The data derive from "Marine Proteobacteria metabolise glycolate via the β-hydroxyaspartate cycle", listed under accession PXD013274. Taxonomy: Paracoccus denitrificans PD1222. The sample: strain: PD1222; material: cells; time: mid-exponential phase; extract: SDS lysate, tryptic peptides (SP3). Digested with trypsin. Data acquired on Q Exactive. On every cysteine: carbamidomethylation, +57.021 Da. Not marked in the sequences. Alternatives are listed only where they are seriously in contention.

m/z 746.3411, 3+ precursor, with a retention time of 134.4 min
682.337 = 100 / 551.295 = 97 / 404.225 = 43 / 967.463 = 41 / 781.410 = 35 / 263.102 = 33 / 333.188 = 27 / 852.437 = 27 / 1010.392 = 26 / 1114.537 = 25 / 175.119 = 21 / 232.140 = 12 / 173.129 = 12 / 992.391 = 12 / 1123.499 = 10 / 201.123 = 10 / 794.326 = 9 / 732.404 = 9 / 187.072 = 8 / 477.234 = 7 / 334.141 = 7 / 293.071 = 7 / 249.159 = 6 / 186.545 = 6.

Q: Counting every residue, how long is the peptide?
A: Number of residues: 20.

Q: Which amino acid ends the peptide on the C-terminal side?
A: Arginine, written R.

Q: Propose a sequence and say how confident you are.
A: {"VTFEDDSSEIFDAVMFATGR": "99%"}

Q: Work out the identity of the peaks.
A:
173.129  a2
175.119  y1
187.072  int. DA
201.123  b2
232.140  y2
263.102  int. FD
333.188  y3
334.141  int. FDA
404.225  y4
477.234  b4
551.295  y5
682.337  y6
781.410  y7
794.326  b7
852.437  y8
967.463  y9
992.391  b9-18
1010.392  b9
1114.537  y10
1123.499  b10

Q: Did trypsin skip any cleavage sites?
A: No.

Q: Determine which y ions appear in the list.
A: y1, y2, y3, y4, y5, y6, y7, y8, y9 and y10.

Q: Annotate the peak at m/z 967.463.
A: That's y9 at m/z 967.463, in other words the last 9 residues (DAVMFATGR), charge 1+.

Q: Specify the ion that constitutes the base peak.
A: m/z 682.337 is identified as y6, representing the last 6 residues (MFATGR), charge 1+.